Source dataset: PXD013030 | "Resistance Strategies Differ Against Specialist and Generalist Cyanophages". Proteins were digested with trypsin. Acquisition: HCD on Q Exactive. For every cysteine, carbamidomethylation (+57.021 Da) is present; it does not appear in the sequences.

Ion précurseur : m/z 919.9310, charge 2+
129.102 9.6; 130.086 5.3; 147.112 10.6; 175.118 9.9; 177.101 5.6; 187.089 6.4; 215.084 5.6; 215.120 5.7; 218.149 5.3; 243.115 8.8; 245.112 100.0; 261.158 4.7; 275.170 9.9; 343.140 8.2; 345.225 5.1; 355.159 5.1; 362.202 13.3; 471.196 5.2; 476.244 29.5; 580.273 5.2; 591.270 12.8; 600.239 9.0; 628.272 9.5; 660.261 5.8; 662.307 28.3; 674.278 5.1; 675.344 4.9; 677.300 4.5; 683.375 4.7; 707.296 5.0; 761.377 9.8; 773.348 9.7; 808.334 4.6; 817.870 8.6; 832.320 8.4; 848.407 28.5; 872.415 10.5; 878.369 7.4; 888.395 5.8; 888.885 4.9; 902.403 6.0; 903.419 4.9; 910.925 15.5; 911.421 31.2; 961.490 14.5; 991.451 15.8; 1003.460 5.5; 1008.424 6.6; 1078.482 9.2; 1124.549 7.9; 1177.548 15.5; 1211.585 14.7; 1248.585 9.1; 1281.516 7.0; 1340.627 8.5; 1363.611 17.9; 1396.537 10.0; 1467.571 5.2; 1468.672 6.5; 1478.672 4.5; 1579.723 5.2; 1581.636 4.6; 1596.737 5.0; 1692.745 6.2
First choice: not identified